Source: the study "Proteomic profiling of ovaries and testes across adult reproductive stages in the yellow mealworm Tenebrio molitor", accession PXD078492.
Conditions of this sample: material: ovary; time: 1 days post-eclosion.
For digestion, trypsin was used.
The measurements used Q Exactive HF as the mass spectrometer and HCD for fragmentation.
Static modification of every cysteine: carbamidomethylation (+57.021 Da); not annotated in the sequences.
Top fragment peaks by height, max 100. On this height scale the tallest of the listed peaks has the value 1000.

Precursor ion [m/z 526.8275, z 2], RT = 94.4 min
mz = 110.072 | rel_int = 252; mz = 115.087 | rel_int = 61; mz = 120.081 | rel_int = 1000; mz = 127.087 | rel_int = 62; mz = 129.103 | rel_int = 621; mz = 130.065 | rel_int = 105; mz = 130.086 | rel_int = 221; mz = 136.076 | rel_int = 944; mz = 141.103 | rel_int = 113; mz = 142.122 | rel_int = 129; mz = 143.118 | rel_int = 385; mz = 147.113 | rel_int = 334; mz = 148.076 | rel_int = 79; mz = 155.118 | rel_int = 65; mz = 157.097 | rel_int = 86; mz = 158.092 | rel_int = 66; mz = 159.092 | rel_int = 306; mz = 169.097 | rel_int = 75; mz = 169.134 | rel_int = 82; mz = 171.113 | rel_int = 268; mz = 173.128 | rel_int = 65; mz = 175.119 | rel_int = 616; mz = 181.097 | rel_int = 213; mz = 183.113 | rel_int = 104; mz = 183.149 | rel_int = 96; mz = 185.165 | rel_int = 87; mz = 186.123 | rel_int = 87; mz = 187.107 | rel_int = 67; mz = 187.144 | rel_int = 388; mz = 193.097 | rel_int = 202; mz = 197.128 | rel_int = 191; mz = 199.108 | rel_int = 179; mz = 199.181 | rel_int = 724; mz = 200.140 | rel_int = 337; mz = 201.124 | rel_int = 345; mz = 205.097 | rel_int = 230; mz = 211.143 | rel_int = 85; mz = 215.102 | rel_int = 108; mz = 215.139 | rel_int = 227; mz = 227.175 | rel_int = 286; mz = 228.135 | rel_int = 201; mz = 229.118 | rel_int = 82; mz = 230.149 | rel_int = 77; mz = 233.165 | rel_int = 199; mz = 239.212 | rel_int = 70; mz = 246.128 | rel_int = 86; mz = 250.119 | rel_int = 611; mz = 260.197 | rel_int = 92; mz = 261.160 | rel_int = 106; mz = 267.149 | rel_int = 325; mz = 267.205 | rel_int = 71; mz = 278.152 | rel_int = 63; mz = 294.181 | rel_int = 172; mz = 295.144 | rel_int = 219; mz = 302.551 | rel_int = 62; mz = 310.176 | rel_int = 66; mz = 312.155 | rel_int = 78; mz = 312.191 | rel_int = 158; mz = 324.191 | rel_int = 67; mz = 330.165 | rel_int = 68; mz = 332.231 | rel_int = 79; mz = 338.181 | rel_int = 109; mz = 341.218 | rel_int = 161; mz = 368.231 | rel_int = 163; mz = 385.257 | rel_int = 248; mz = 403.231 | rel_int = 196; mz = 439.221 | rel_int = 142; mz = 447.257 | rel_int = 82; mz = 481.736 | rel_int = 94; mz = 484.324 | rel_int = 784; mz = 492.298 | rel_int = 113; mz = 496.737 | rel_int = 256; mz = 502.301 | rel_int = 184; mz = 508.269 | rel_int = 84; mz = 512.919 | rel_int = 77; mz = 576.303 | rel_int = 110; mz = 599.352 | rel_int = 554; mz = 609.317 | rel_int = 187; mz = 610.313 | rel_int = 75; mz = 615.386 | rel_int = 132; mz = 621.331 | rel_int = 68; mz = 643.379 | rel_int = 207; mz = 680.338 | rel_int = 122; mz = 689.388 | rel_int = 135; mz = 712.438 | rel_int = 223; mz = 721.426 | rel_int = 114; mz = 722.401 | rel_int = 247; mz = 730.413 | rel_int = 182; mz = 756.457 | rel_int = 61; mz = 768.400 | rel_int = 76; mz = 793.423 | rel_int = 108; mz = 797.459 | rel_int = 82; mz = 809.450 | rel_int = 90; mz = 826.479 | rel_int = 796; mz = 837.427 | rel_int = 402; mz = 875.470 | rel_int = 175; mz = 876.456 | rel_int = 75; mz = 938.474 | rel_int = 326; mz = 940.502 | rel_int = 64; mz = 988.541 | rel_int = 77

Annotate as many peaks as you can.
y1+ +R at 175.119, y3+ +PI at 385.257, y4+ +V at 484.324, y5+ +D at 599.352, y6+ +I at 712.438, y7+ +N at 826.479, b2+ +LL at 227.175, b3+ +N at 341.218, y1-NH3+ at 158.092, y3-NH3+ at 368.231, y7-NH3+ at 809.450, b3-NH3+ at 324.191, a2+ at 199.181, int(DVP) at 312.155

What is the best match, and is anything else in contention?
LLNIDVPIR, almost certain

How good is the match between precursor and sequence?
That is an error of +1.4 ppm, since the calculated m/z is 526.8268.